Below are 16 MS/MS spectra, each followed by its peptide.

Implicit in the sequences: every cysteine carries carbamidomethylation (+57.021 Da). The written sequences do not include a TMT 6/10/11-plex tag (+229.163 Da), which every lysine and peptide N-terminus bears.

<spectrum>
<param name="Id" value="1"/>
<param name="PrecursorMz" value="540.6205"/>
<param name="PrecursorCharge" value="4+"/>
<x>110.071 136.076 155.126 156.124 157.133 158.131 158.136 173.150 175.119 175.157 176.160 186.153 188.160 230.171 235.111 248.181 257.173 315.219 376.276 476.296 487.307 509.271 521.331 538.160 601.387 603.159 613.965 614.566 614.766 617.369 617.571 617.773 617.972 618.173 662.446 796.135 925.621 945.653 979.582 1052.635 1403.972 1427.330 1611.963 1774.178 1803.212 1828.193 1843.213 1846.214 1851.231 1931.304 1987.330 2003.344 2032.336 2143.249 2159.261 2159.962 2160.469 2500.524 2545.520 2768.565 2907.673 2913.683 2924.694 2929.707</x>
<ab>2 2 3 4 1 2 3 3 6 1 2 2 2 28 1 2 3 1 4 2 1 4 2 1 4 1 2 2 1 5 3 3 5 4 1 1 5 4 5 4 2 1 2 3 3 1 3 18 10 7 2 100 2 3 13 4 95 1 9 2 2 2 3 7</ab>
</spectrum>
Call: SAVKKKPQK
Certainty: strong
Modified residues: only the fixed ones; Cleavages seen: 3 of 8; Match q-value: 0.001
Fragment assignments:
- y(1), 376.276
- y(3), 601.387
- b(3), 487.307
- intact tag, 230.171

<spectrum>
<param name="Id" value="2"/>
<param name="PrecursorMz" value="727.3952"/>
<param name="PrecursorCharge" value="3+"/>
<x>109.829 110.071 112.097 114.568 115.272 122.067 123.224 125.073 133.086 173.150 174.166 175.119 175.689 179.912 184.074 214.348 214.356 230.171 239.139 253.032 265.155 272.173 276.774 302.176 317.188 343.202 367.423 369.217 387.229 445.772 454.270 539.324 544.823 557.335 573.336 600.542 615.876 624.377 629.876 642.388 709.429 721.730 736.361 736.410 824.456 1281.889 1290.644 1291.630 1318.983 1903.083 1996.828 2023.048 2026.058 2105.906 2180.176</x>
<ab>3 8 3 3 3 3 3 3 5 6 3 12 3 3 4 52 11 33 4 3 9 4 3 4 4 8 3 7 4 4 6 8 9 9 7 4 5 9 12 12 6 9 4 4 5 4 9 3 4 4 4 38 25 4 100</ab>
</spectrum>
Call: SSEKPTGLWSTASSQR
Certainty: strong
Modified residues: only the fixed ones; Cleavages seen: 7 of 15; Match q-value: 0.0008
Fragment assignments:
- y(1), 175.119
- y(7), 736.361
- y(12), 1290.644
- y(13)²⁺, 824.456
- b(4)²⁺, 445.772
- b(6)²⁺, 544.823
- b(7)²⁺, 573.336
- b(8)²⁺, 629.876
- precursor, 2180.176
- intact tag, 230.171

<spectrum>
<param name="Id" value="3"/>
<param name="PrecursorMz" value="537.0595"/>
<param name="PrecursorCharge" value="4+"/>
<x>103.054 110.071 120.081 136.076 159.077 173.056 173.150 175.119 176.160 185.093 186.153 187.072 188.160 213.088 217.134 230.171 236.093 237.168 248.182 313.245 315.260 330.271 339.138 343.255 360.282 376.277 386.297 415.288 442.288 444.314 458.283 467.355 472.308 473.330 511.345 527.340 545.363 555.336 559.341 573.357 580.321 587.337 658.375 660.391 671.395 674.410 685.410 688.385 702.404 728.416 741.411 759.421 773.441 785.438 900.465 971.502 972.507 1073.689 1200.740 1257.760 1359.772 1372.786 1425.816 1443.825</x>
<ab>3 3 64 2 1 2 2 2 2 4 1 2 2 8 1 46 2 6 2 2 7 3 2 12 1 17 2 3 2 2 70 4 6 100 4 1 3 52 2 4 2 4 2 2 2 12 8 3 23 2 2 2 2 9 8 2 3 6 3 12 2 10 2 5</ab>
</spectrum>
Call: LDPFADGGKTPDPK
Certainty: very strong
Modified residues: only the fixed ones; Cleavages seen: 11 of 13; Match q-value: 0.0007
Fragment assignments:
- y(1), 376.277
- y(2), 473.330
- y(2)²⁺, 237.168
- y(4), 685.410
- y(7), 1200.740
- y(8), 1257.760
- y(9), 1372.786
- y(10), 1443.825
- b(1), 343.255
- b(2), 458.283
- b(3), 555.336
- b(4), 702.404
- b(5), 773.441
- b(9), 1359.772
- y(10)-H2O, 1425.816
- a(1), 315.260
- a(3), 527.340
- a(4), 674.410
- internal AD-CO, 159.077
- internal DG, 173.056
- internal DP-CO, 185.093
- internal AD, 187.072
- internal DP, 213.088
- internal GK, 415.288
- internal GGK, 472.308
- internal GGKT, 573.357
- internal DGGK, 587.337
- internal KTPD, 671.395
- F immonium, 120.081
- intact tag, 230.171

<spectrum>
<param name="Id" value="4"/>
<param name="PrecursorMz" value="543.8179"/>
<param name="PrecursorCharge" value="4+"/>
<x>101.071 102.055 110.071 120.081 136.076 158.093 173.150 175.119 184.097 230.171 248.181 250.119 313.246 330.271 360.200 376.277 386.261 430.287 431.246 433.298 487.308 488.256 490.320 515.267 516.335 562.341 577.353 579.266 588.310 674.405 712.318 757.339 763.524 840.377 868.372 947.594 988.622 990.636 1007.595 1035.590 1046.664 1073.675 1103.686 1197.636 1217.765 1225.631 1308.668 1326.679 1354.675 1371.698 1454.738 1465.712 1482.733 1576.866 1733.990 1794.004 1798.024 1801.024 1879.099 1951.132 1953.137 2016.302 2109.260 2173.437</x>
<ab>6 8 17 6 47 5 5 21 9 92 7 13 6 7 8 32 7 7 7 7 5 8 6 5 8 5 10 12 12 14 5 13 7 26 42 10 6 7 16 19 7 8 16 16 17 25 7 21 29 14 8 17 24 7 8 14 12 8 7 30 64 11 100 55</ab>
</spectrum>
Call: GKFEDM(+15.99)AKADK
Certainty: strong
Modified residues: oxidation on M6; Cleavages seen: 4 of 10; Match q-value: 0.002
Fragment assignments:
- y(1), 376.277
- y(3), 562.341
- y(5), 990.636
- b(5), 1035.590
- y(5)-NH3²⁺, 487.308
- y(6)-CH4SO, 1073.675
- a(3), 763.524
- a(5), 1007.595
- E immonium, 102.055
- F immonium, 120.081
- intact tag, 230.171

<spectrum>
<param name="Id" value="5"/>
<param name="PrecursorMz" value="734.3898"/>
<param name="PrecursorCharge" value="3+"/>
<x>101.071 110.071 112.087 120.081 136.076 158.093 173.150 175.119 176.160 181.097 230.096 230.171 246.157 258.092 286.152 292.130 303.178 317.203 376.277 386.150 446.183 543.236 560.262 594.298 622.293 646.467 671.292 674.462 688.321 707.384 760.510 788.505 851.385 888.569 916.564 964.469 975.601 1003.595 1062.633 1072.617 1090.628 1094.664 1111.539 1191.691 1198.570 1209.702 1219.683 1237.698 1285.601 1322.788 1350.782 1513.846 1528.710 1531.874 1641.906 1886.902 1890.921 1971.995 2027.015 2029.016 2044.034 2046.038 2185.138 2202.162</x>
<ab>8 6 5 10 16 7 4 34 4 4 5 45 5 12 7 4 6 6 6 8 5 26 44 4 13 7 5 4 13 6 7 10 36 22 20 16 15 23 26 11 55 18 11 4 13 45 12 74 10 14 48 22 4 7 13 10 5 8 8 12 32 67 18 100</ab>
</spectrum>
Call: SKNQSSFIYQPCQR
Certainty: very strong
Modified residues: only the fixed ones; Cleavages seen: 12 of 13; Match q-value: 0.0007
Fragment assignments:
- y(1), 175.119
- y(2), 303.178
- y(4), 560.262
- y(5), 688.321
- y(6), 851.385
- y(7), 964.469
- y(8), 1111.539
- y(9), 1198.570
- y(10), 1285.601
- b(1), 317.203
- b(2), 674.462
- b(3), 788.505
- b(4), 916.564
- b(5), 1003.595
- b(6), 1090.628
- b(7), 1237.698
- b(8), 1350.782
- b(9), 1513.846
- b(10), 1641.906
- y(1)-NH3, 158.093
- y(2)-NH3, 286.152
- y(3)-NH3, 446.183
- y(4)-NH3, 543.236
- y(5)-NH3, 671.292
- b(6)-H2O, 1072.617
- b(7)-H2O, 1219.683
- a(2), 646.467
- a(3), 760.510
- a(4), 888.569
- a(5), 975.601
- a(6), 1062.633
- a(7), 1209.702
- a(8), 1322.788
- internal PC-CO, 230.096
- internal PC, 258.092
- internal YQ, 292.130
- internal QPC, 386.150
- Q immonium, 101.071
- R-NH3 immonium, 112.087
- F immonium, 120.081
- Y immonium, 136.076
- intact tag, 230.171

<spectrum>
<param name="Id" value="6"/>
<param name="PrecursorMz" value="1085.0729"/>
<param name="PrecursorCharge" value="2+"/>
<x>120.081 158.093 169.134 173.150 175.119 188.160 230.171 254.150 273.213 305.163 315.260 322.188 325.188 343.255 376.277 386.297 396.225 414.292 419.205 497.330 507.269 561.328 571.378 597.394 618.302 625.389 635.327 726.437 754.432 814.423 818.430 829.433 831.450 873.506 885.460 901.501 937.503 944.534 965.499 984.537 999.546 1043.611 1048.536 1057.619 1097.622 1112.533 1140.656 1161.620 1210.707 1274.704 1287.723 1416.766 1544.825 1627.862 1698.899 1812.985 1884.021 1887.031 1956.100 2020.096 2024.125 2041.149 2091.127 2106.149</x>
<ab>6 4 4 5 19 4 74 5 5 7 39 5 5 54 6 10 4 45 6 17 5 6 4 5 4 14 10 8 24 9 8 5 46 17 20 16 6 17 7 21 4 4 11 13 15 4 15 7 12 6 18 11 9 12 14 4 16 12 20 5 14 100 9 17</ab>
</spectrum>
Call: LAM(+15.99)QEFM(+15.99)ILPVGAANFR
Certainty: very strong
Modified residues: oxidation on M3 and oxidation on M7; Cleavages seen: 12 of 16; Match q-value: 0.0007
Fragment assignments:
- y(1), 175.119
- y(2), 322.188
- y(4), 507.269
- y(6), 635.327
- y(8), 831.450
- y(9), 944.534
- y(10), 1057.619
- b(1), 343.255
- b(2), 414.292
- b(3), 561.328
- b(5), 818.430
- b(6), 965.499
- b(7), 1112.533
- y(1)-NH3, 158.093
- y(2)-NH3, 305.163
- y(3)-NH3, 419.205
- y(6)-NH3, 618.302
- y(8)-NH3, 814.423
- y(11)-CH4SO, 1140.656
- y(12)-CH4SO, 1287.723
- y(13)-CH4SO, 1416.766
- y(14)-CH4SO, 1544.825
- b(3)-CH4SO, 497.330
- b(4)-CH4SO, 625.389
- b(5)-CH4SO, 754.432
- b(6)-CH4SO, 901.501
- b(7)-CH4SO, 1048.536
- b(8)-CH4SO, 1161.620
- b(9)-CH4SO, 1274.704
- a(1), 315.260
- a(2), 386.297
- a(6), 937.503
- internal PVG, 254.150
- internal PVGA, 325.188
- internal PVGAA, 396.225
- F immonium, 120.081
- intact tag, 230.171

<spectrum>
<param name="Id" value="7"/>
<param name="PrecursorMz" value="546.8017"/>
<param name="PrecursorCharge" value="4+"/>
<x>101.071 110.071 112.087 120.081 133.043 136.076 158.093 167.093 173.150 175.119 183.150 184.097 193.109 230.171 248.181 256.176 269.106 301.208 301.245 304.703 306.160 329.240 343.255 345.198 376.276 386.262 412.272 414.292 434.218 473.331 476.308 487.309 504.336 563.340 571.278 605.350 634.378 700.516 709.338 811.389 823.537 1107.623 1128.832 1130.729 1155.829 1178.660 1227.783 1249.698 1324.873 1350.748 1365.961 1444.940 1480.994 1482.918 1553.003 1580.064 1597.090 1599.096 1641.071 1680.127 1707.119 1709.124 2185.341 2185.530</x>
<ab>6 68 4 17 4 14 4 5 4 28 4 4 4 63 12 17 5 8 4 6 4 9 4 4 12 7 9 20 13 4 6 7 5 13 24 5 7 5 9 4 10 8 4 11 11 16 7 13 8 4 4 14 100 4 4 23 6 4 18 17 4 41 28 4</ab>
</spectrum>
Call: VFSANSTAACTELAKR
Certainty: strong
Modified residues: only the fixed ones; Cleavages seen: 5 of 15; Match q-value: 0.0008
Fragment assignments:
- y(1), 175.119
- b(1), 329.240
- b(2), 476.308
- b(3), 563.340
- b(4), 634.378
- y(1)-NH3, 158.093
- a(1), 301.245
- R-NH3 immonium, 112.087
- F immonium, 120.081
- C(cam) immonium, 133.043
- intact tag, 230.171

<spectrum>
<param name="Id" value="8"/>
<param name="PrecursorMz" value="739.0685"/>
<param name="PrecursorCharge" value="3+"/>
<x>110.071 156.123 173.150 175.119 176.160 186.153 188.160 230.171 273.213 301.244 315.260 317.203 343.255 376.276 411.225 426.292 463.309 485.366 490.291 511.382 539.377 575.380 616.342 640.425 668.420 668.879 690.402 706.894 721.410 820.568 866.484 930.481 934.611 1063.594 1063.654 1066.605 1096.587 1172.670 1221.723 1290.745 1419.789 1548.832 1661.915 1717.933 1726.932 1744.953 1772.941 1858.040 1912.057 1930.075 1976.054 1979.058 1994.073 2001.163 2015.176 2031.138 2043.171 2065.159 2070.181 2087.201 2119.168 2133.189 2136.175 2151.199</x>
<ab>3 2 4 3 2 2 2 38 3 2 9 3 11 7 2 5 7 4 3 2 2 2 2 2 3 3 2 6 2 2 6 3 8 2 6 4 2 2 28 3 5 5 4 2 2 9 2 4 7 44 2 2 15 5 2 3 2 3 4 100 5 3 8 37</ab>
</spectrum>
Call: LM(+15.99)IEM(+15.99)DGTENKSK
Certainty: very strong
Modified residues: oxidation on M2 and oxidation on M5; Cleavages seen: 9 of 12; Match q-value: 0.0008
Fragment assignments:
- y(1), 376.276
- y(2), 463.309
- y(3), 820.568
- y(4), 934.611
- y(5), 1063.654
- y(7), 1221.723
- y(8)²⁺, 668.879
- b(1), 343.255
- b(2), 490.291
- y(9)-CH4SO, 1419.789
- y(10)-CH4SO, 1548.832
- y(11)-CH4SO, 1661.915
- b(2)-CH4SO, 426.292
- b(3)-CH4SO, 539.377
- b(4)-CH4SO, 668.420
- b(6)-CH4SO, 930.481
- a(1), 315.260
- a(3), 575.380
- intact tag, 230.171

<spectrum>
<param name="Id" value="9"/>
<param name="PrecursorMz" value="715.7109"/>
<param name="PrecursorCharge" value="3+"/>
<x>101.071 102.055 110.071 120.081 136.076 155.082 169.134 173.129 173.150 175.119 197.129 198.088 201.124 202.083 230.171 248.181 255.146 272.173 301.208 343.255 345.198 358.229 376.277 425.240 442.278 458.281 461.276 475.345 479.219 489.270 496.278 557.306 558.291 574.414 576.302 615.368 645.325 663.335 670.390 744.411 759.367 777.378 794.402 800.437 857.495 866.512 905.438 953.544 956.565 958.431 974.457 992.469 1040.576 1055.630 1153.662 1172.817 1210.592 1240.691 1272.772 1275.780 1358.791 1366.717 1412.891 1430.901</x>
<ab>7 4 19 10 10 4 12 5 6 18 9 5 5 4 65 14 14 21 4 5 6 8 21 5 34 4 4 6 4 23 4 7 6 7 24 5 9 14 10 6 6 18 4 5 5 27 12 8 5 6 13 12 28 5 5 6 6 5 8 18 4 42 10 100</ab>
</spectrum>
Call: AGMSSNQSISSPVLDAVPR
Certainty: very strong
Modified residues: only the fixed ones; Cleavages seen: 16 of 18; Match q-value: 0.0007
Fragment assignments:
- y(1), 175.119
- y(2), 272.173
- y(4), 442.278
- y(5), 557.306
- y(6), 670.390
- y(8), 866.512
- y(9), 953.544
- y(10), 1040.576
- y(11), 1153.662
- y(12), 1240.691
- b(1), 301.208
- b(2), 358.229
- b(3), 489.270
- b(4), 576.302
- b(5), 663.335
- b(6), 777.378
- b(7), 905.438
- b(8), 992.469
- y(2)-NH3, 255.146
- b(4)-H2O, 558.291
- b(5)-H2O, 645.325
- b(6)-H2O, 759.367
- b(8)-H2O, 974.457
- a(3), 461.276
- internal PV-CO, 169.134
- internal SI-CO, 173.129
- internal PV, 197.129
- internal SI, 201.124
- internal SN, 202.083
- internal PVLD, 425.240
- internal PVLDA, 496.278
- Q immonium, 101.071
- intact tag, 230.171

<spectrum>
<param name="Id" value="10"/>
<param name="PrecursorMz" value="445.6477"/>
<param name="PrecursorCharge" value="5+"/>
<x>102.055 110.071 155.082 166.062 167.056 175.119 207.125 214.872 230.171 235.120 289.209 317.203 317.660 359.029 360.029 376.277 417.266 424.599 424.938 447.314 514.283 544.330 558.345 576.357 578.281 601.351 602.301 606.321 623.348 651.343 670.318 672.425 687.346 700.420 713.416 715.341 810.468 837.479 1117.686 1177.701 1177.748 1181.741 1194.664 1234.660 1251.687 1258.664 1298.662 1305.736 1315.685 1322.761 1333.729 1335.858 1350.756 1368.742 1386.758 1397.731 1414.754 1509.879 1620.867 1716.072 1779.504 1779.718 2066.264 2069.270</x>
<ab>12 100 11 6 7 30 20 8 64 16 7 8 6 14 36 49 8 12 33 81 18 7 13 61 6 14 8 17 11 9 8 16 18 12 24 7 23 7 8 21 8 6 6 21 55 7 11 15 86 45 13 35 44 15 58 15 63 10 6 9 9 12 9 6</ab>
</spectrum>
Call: SM(+15.99)NHGKEGVPHEAK
Certainty: very strong
Modified residues: oxidation on M2; Cleavages seen: 10 of 13; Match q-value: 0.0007
Fragment assignments:
- y(1), 376.277
- y(2), 447.314
- y(3), 576.357
- y(4), 713.416
- y(5), 810.468
- y(10), 1509.879
- b(1), 317.203
- b(3), 578.281
- b(4), 715.341
- b(7), 1258.664
- b(8), 1315.685
- b(9), 1414.754
- y(3)-H2O, 558.345
- b(3)-CH4SO, 514.283
- b(4)-CH4SO, 651.343
- b(7)-CH4SO, 1194.664
- b(8)-CH4SO, 1251.687
- b(8)-NH3, 1298.662
- b(9)-CH4SO, 1350.756
- b(9)-NH3, 1397.731
- a(1), 289.209
- a(4), 687.346
- a(9), 1386.758
- internal PH-CO, 207.125
- internal PH, 235.120
- internal GKE, 544.330
- internal GKEG, 601.351
- E immonium, 102.055
- H immonium, 110.071
- intact tag, 230.171

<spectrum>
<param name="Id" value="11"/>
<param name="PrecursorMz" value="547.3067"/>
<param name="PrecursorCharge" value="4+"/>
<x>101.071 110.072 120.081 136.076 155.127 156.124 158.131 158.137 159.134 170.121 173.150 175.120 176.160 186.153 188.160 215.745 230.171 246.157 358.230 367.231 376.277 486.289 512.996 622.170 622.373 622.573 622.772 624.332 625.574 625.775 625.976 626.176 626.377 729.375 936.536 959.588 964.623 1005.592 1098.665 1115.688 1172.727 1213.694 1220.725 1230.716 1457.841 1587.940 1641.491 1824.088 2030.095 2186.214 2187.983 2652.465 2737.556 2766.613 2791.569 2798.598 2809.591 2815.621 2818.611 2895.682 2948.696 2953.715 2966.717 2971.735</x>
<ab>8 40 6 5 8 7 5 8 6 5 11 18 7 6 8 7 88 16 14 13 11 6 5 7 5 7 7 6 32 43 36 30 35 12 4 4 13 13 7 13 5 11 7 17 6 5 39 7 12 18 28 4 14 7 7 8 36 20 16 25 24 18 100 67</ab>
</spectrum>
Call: QQQDQVDRNIKEAR
Certainty: strong
Modified residues: only the fixed ones; Cleavages seen: 8 of 13; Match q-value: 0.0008
Fragment assignments:
- y(1), 175.120
- y(2), 246.157
- y(6), 959.588
- y(7), 1115.688
- y(8), 1230.716
- y(10), 1457.841
- b(1), 358.230
- b(2), 486.289
- b(4), 729.375
- y(7)-NH3, 1098.665
- y(8)-NH3, 1213.694
- precursor, 2186.214
- Q immonium, 101.071
- intact tag, 230.171

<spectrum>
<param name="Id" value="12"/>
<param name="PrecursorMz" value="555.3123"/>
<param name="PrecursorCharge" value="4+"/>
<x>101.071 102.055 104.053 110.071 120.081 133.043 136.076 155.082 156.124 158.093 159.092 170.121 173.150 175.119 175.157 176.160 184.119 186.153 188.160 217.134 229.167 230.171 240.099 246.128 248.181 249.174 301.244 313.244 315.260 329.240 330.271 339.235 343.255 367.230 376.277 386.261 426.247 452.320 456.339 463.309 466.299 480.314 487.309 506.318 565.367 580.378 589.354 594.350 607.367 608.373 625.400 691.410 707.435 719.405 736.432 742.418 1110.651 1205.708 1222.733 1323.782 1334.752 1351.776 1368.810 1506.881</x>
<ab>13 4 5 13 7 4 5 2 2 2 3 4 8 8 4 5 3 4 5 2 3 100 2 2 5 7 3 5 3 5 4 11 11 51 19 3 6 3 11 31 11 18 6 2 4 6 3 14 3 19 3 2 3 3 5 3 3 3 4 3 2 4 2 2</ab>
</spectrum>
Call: HLQQEKECLMSK
Certainty: very strong
Modified residues: only the fixed ones; Cleavages seen: 10 of 11; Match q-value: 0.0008
Fragment assignments:
- y(1), 376.277
- y(2), 463.309
- y(3), 594.350
- y(4), 707.435
- b(1), 367.230
- b(1)²⁺, 184.119
- b(2), 480.314
- b(3), 608.373
- b(4), 736.432
- b(6), 1222.733
- b(7), 1351.776
- b(4)-NH3, 719.405
- b(6)-NH3, 1205.708
- b(7)-NH3, 1334.752
- a(1), 339.235
- a(2), 452.320
- a(3), 580.378
- a(7), 1323.782
- internal EK, 487.309
- Q immonium, 101.071
- E immonium, 102.055
- M immonium, 104.053
- H immonium, 110.071
- C(cam) immonium, 133.043
- intact tag, 230.171

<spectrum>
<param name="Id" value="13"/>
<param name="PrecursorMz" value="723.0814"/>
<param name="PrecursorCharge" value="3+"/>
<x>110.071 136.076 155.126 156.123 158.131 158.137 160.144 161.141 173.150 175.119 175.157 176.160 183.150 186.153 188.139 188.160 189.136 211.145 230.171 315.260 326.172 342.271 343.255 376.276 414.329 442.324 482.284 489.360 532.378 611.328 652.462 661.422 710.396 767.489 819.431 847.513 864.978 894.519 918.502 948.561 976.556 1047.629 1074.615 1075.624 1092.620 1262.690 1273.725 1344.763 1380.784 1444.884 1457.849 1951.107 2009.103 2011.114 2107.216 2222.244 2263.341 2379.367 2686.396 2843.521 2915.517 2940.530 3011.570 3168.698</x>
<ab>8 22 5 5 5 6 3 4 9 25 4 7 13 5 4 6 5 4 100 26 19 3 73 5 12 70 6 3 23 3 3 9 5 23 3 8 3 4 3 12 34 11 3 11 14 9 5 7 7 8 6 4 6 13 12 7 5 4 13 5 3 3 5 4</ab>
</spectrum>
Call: MKEEVPTALVEAHVR
Certainty: very strong
Modified residues: only the fixed ones; Cleavages seen: 9 of 14; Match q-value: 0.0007
Fragment assignments:
- y(1), 175.119
- y(4), 482.284
- y(5), 611.328
- y(6), 710.396
- y(8), 894.519
- y(10), 1092.620
- b(3), 847.513
- b(4), 976.556
- b(5), 1075.624
- b(7), 1273.725
- b(8), 1344.763
- b(9), 1457.849
- y(10)-H2O, 1074.615
- a(4), 948.561
- a(5), 1047.629
- H immonium, 110.071
- intact tag, 230.171

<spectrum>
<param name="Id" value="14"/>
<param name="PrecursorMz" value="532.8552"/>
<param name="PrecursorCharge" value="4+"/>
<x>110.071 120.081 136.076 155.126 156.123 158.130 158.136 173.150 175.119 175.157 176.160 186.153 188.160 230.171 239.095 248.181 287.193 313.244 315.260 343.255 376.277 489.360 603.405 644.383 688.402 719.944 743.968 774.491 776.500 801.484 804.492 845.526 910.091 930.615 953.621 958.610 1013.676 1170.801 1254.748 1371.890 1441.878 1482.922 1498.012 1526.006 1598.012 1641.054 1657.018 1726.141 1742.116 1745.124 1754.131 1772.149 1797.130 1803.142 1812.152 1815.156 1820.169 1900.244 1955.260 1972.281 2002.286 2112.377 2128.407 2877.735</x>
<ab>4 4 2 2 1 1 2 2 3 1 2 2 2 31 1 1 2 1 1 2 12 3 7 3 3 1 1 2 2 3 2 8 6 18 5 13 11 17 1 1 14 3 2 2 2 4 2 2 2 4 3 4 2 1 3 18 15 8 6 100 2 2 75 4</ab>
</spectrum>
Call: GGSKGIPLKNIK
Certainty: strong
Modified residues: only the fixed ones; Cleavages seen: 6 of 11; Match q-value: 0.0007
Fragment assignments:
- y(1), 376.277
- y(2), 489.360
- y(3), 603.405
- y(6), 1170.801
- b(1), 287.193
- b(5), 845.526
- b(6), 958.610
- b(9), 1526.006
- a(6), 930.615
- a(9), 1498.012
- precursor, 2128.407
- intact tag, 230.171

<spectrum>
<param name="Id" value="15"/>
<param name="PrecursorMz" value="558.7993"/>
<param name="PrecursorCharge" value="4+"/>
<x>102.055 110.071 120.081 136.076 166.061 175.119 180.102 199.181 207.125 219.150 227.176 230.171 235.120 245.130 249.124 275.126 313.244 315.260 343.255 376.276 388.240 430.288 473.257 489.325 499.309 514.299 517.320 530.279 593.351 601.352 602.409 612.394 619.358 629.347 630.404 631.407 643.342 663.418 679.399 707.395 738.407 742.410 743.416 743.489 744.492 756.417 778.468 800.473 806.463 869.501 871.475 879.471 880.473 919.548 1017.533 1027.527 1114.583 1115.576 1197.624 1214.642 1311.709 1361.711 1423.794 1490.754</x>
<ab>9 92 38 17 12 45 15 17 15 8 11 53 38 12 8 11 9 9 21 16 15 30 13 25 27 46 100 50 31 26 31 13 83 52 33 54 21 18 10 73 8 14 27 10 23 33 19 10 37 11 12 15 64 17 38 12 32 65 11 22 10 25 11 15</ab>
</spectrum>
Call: NEGVIEFVSYSDMKR
Certainty: very strong
Modified residues: only the fixed ones; Cleavages seen: 9 of 14; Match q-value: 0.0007
Fragment assignments:
- y(1), 175.119
- y(3), 663.418
- y(7), 1115.576
- y(8), 1214.642
- y(9), 1361.711
- y(10), 1490.754
- y(13)²⁺, 880.473
- b(2), 473.257
- b(3), 530.279
- b(4), 629.347
- b(6), 871.475
- y(8)-NH3, 1197.624
- a(4), 601.352
- E immonium, 102.055
- F immonium, 120.081
- Y immonium, 136.076
- intact tag, 230.171

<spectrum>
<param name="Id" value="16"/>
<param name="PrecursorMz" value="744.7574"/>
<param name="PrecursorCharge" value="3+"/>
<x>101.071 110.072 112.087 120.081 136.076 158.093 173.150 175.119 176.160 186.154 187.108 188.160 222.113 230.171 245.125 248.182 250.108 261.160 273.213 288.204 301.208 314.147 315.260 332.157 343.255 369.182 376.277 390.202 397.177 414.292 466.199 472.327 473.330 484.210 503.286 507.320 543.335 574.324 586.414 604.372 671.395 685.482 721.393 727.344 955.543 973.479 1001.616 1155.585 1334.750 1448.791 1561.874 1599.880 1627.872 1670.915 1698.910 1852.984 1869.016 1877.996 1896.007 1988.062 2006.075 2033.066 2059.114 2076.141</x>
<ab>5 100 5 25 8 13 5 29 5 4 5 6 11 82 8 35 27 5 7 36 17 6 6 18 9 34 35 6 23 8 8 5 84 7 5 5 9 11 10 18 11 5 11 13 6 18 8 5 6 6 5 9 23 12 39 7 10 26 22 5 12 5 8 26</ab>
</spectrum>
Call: ALEQLNGFELAGRPMK
Certainty: very strong
Modified residues: only the fixed ones; Cleavages seen: 11 of 15; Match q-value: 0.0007
Fragment assignments:
- y(1), 376.277
- y(2), 507.320
- y(3), 604.372
- y(7), 1001.616
- y(10), 1334.750
- y(11), 1448.791
- y(12), 1561.874
- b(1), 301.208
- b(2), 414.292
- b(3), 543.335
- b(4), 671.395
- b(7), 955.543
- a(1), 273.213
- Q immonium, 101.071
- R-NH3 immonium, 112.087
- F immonium, 120.081
- intact tag, 230.171

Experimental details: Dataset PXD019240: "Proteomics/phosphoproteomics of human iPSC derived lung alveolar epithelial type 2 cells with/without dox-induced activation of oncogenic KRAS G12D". Organism: Homo sapiens. Enzyme: trypsin. The instrument in this experiment was Q Exactive HF-X. The peak lists were processed by MaxQuant, which moves fragments of known charge to their 1+ m/z.